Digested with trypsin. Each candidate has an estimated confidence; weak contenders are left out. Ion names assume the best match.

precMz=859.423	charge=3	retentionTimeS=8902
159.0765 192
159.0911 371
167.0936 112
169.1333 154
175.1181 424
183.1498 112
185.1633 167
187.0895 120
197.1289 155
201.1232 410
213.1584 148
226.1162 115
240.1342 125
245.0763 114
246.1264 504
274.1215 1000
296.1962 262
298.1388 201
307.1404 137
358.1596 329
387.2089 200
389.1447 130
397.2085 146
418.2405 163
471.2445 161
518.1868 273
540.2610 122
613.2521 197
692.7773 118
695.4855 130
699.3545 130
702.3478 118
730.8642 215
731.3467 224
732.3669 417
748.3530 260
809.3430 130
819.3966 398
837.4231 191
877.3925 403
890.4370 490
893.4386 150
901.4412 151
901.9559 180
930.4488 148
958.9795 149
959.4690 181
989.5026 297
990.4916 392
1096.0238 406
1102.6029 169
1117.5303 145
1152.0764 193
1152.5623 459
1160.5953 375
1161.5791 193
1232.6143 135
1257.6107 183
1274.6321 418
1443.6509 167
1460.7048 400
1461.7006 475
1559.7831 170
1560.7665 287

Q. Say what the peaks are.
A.
  175.1181 y(1)+ +R
  418.2405 y(3)+ +KD
  748.3530 y(6)+ +NTD
  877.3925 y(7)+ +E
  990.4916 y(8)+ +L
  1160.5953 y(10)+ +GL
  1274.6321 y(11)+ +N
  1460.7048 y(12)+ +W
  730.8642 y(12)++
  1559.7831 y(13)+ +V
  901.4412 y(15)++ +EI
  958.9795 y(16)++ +D
  1152.0764 y(19)++ +LC(cam)L
  274.1215 b(2)+ +IC(cam)
  387.2089 b(3)+ +L
  1257.6107 y(11)-NH3+
  246.1264 a(2)+
  358.1596 LDE internal
  471.2445 LDEI internal
  159.0911 imm W
  1461.7006 y(12)+ M+1

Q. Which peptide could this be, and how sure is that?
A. IC(cam)LC(cam)LDEIVWNGLLENTDKDR
Confidence: very high, 99%
Competing matches: none

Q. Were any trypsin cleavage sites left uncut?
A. 1 missed: after K19.